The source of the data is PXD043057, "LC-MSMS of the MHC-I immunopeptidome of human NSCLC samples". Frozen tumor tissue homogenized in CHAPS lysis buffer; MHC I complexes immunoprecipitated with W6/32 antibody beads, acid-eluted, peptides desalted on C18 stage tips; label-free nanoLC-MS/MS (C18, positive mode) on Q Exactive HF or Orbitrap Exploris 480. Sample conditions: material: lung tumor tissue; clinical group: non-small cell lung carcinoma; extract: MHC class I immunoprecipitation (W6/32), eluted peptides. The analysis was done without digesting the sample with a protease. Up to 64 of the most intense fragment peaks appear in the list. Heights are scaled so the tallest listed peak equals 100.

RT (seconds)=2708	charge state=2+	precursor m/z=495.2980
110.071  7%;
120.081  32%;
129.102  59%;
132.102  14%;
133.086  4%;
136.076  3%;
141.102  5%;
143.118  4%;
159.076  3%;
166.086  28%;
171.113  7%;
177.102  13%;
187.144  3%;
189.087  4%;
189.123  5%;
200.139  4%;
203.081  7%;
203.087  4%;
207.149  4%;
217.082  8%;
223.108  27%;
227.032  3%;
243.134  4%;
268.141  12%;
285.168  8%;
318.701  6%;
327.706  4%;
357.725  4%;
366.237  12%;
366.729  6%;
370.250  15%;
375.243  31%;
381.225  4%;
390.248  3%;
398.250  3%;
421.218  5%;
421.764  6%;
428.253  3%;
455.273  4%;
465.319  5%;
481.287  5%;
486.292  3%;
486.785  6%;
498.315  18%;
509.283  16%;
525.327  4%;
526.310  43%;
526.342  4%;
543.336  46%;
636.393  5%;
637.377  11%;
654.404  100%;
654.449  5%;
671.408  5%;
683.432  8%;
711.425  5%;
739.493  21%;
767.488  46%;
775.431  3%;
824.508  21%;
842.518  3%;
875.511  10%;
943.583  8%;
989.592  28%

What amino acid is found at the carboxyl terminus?
Phenylalanine (F)

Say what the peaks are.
{"166.086": "y1 +F", "223.108": "y2 +G", "285.168": "b2 +QR", "398.250": "b3 +L", "455.273": "b4 +G", "526.310": "b5 +A", "654.404": "b6 +K", "327.706": "b6²⁺", "767.488": "b7 +L", "824.508": "b8 +G", "268.141": "b2-NH3", "381.225": "b3-NH3", "509.283": "b5-NH3", "636.393": "b6-H2O", "637.377": "b6-NH3", "318.701": "b6-H2O²⁺", "375.243": "b7-H2O²⁺", "498.315": "a5", "739.493": "a7", "486.292": "prec-H2O²⁺", "486.785": "prec-NH3²⁺", "989.592": "prec", "143.118": "internal-LG-CO", "171.113": "internal-LG", "200.139": "internal-AK", "120.081": "imm F"}

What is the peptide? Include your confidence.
{"QRLGAKLGF": 0.99}